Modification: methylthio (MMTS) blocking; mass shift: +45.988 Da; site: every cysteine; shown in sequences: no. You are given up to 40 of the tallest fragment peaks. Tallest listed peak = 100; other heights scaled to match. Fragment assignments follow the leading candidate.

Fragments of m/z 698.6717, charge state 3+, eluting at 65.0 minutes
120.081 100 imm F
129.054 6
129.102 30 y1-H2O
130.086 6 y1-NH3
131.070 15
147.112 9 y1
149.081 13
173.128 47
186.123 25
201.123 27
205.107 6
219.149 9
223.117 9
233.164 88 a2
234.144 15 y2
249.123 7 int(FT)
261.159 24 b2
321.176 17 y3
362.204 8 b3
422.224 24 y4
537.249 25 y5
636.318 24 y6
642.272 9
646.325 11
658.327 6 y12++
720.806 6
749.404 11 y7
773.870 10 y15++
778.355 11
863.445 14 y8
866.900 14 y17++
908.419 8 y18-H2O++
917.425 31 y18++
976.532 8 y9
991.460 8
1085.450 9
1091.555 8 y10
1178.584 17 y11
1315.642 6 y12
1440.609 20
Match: LFTGESSGHSDINIVDTSSK - 99%
Molecular formula: C88H140N24O35 | Monoisotopic mass: 2092.9913 Da | Mass error: +0.9 ppm | Intensity explained: 69% | Backbone bonds with an ion: 15 of 19 | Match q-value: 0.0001 | Stretches of unproven order: L1-F2, G4-E5, S6-G8

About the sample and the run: Species: Marchantia polymorpha. Enzyme used for proteolysis: trypsin. Fragment spectra were generated by HCD and measured on Orbitrap Exploris 480.